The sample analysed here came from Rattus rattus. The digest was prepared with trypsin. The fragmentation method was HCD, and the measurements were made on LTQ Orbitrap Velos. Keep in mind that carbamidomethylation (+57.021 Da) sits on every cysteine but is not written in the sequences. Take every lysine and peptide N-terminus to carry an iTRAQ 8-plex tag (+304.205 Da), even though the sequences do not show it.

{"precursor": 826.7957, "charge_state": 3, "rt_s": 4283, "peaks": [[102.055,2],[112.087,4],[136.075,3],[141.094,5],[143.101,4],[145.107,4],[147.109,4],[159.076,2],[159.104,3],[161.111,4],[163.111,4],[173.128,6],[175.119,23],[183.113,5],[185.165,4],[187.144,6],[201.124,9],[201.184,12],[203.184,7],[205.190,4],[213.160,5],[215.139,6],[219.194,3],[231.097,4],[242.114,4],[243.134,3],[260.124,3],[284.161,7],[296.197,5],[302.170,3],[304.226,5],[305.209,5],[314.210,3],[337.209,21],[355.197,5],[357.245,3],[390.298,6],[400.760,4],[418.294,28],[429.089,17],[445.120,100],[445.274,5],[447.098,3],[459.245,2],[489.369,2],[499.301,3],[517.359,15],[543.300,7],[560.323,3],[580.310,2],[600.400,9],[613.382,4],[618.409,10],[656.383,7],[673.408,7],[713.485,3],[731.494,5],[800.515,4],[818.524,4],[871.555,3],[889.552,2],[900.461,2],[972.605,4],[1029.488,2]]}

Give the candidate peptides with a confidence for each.
LVTLSATVTELEEDLGTARR
Confidence: 99%

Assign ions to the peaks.
imm. E at 102.055, imm. R-NH3 at 112.087, y1 at 175.119, SAT-H2O internal at 242.114, SAT internal at 260.124, TLS-H2O internal at 284.161, VTL-H2O internal at 296.197, TLS internal at 302.170, intact tag at 305.209, VTL internal at 314.210, y6^2+ at 337.209, a1 at 390.298, b1 at 418.294, y8^2+ at 459.245, a2 at 489.369, b2 at 517.359, y5-NH3 at 543.300, y5 at 560.323, y10^2+ at 580.310, b3-H2O at 600.400, b3 at 618.409, y6-NH3 at 656.383, y6 at 673.408, b4-H2O at 713.485, b4 at 731.494, b5-H2O at 800.515, b5 at 818.524, b6-H2O at 871.555, b6 at 889.552, y8-NH3 at 900.461, b7-H2O at 972.605, y9-NH3 at 1029.488

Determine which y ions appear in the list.
y1, y5, y6, y8 and y10.

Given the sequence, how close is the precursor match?
Calc. m/z 826.7954, error +0.4 ppm.

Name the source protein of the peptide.
Liprin-alpha-4 (Ppfia4, Q91Z80, Rattus norvegicus), residues 107 to 126.